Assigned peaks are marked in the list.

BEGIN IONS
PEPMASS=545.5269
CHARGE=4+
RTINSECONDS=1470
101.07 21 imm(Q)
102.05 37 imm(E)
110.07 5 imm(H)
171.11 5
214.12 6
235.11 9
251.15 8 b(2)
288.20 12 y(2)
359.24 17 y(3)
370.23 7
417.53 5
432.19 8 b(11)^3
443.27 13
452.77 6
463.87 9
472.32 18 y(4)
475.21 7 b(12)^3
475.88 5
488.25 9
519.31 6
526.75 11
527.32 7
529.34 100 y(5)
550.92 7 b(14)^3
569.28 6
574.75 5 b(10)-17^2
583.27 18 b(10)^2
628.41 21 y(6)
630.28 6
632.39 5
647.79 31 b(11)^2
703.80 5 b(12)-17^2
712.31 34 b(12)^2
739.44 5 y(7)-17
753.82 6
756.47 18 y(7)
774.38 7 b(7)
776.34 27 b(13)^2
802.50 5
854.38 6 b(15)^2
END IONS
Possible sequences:
- HIDSAHLYNNEEQVGLAIR (confidence 99%)
Modified residues: none; Mass error: -1.5 ppm; Intensity explained: 77%; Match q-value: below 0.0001; Order taken from the database: H1-I2, D3-L7, Y8-N10, I18-R19

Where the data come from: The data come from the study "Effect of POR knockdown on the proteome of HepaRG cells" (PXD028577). Taxon: Homo sapiens. Sample details: strain: HepaRG; material: differentiated HepaRG cells. Digested with trypsin. Tandem mass spectra were obtained on 6550 iFunnel Q-TOF LC/MS.